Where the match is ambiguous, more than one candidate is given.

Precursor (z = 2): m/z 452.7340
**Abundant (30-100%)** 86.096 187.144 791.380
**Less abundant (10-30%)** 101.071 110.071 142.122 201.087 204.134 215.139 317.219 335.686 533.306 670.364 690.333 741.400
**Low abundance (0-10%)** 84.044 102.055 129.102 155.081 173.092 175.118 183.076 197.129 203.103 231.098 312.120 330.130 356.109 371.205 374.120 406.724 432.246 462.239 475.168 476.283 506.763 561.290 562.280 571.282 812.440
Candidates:
#1 ITEEDLGK - 0.99
Mods: none; Molecular formula: C38H65N9O16; Mass error: -1.6 ppm; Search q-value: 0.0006; Order taken from the database: G7-K8
What each peak is:
m/z 204.134: y2
m/z 317.219: y3
m/z 432.246: y4
m/z 561.290: y5
m/z 690.333: y6
m/z 791.380: y7
m/z 215.139: b2
m/z 129.102: y1-H2O
m/z 197.129: b2-H2O
m/z 187.144: a2
m/z 203.103: internal TE-CO
m/z 231.098: internal TE
m/z 356.109: internal EED-H2O
m/z 374.120: internal EED
m/z 475.168: internal TEED
m/z 84.044: imm. E-H2O
m/z 86.096: imm. L/I
m/z 102.055: imm. E
Another precursor seems to contribute: TIEAEAAHGTVTR (3+, m/z 452.57): y1 175.118, y4 476.283, y5 533.306, y6 670.364, y7 741.400, y8 812.440

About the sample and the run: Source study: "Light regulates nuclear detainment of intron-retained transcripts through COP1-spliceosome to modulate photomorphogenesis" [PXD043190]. Organism(s): Arabidopsis thaliana. Conditions of this sample: genotype: DCS3 overexpression (HA tag); treatment: immunoprecipitation bait DCS3 (HA tag). Peptides were generated by digestion with trypsin. MS instrument: Orbitrap Fusion | fragmentation: HCD.